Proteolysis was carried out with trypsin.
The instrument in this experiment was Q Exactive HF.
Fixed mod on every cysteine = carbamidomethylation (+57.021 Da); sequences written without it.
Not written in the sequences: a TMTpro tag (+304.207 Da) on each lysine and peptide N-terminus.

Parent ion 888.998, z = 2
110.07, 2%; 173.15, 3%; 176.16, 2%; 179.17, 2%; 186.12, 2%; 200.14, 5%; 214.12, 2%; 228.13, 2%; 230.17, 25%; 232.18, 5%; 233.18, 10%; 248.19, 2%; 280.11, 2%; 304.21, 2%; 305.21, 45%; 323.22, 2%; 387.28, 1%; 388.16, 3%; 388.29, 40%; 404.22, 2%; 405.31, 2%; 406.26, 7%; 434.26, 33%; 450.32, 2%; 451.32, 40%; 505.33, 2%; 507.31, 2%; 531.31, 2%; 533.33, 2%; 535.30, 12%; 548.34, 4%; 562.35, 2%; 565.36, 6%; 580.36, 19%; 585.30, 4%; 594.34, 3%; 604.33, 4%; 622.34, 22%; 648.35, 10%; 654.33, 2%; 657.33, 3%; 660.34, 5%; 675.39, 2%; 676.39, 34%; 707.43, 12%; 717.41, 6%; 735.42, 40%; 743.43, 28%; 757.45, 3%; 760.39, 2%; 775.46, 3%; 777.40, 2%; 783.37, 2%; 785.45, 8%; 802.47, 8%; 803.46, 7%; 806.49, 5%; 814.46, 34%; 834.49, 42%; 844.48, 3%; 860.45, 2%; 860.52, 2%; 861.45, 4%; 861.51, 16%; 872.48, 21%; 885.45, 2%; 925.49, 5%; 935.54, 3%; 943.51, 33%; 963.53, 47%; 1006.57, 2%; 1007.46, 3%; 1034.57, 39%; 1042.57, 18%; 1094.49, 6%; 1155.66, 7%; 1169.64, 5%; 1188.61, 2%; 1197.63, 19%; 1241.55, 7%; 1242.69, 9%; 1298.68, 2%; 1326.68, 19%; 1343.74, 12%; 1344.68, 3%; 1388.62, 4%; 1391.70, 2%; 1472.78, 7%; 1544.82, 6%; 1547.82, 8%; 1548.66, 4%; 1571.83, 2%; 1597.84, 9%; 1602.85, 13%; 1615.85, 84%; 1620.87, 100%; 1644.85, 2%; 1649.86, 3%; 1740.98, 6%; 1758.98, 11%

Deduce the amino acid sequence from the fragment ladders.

Precursor m/z 888.998 at 2+ works out to 1775.981 Da neutral mass.

We read the y series from the C-terminus, starting from water plus a proton (19.018):
y1 451.32: +432.30 = K(+304.21)
y2 580.36: +129.04 = E
y3 743.43: +163.07 = Y
y4 814.46: +71.03 = A
y5 943.51: +129.05 = E
y6 1042.57: +99.06 = V
y7 1155.66: +113.09 = L/I
y8 1242.69: +87.03 = S
y9 1343.74: +101.05 = T
From the last y ion up to MH+: 433.25 = E with the terminal +304.21

b ions read from the N-terminal end; the starting point is a proton (1.007):
b1 434.26: +433.25 = E with the terminal +304.21
b2 535.30: +101.04 = T
b3 622.34: +87.04 = S
b4 735.42: +113.08 = L/I
b5 834.49: +99.07 = V
b6 963.53: +129.04 = E
b7 1034.57: +71.04 = A
b8 1197.63: +163.06 = Y
b9 1326.68: +129.05 = E
Last b ion to whole peptide (MH+, less water): 432.30 = K(+304.21)

Sequence matched: ETSLVEAYEK (theoretical mass 1775.980 Da). Caveat: nothing in these steps tells L from I.

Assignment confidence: very strong
Fragment ions:
intact tag: 305.21
a1: 406.26
b1: 434.26
y1: 451.32
a2: 507.31
b2: 535.30
y2-18: 562.35
y2: 580.36
a3: 594.34
b3-18: 604.33
b3: 622.34
a4: 707.43
b4-18: 717.41
b4: 735.42
y3: 743.43
a5: 806.49
y4: 814.46
b5: 834.49
y5-18: 925.49
a6: 935.54
y5: 943.51
b6: 963.53
a7: 1006.57
b7: 1034.57
y6: 1042.57
y7: 1155.66
a8: 1169.64
b8: 1197.63
y8: 1242.69
a9: 1298.68
b9: 1326.68
y9: 1343.74